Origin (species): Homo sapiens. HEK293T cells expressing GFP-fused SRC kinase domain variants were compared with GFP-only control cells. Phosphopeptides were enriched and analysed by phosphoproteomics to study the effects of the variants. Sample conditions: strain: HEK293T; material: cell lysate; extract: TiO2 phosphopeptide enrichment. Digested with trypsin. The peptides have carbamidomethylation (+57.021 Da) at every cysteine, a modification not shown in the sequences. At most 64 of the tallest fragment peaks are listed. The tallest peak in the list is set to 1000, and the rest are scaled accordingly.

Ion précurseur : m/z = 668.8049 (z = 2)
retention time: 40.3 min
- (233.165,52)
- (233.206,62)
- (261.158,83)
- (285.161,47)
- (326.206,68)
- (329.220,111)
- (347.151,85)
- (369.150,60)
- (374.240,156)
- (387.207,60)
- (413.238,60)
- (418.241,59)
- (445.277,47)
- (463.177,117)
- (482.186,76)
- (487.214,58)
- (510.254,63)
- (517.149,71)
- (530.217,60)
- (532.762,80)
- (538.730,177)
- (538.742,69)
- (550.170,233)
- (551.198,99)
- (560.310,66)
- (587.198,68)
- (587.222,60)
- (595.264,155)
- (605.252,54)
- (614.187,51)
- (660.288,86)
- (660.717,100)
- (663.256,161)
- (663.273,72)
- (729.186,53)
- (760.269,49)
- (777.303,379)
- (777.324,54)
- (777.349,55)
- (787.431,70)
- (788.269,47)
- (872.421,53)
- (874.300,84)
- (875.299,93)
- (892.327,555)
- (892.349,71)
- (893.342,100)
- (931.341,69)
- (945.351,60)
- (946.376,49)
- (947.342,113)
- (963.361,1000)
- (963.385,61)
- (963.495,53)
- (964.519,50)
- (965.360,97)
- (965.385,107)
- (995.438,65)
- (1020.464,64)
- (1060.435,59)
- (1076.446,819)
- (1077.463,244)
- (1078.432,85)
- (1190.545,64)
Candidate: FLLADNLY[Phospho]CK
Confidence in the match: 99%
Lower-ranked matches: none
Modifications: phosphorylation on Y8; Precursor mass error: +1.4 ppm; Backbone bonds with an ion: 7 of 9; Species: Homo sapiens; Order not fixed by the main ion series: Y8-K10
Ion assignments: a2 = 233.165, b2 = 261.158, b3 = 374.240, internal-LLAD = 413.238, b4 = 445.277, y7^2+ = 482.186, internal-LY[Phospho]C = 517.149, y8-NH3^2+ = 530.217, y8^2+ = 538.730, y3 = 550.170, b5 = 560.310, y9^2+ = 595.264, parent-NH3^2+ = 660.288, y4 = 663.256, y5-NH3 = 760.269, y5 = 777.303, b7 = 787.431, y6-H2O = 874.300, y6-NH3 = 875.299, y6 = 892.327, y7-H2O = 945.351, y7 = 963.361, y8 = 1076.446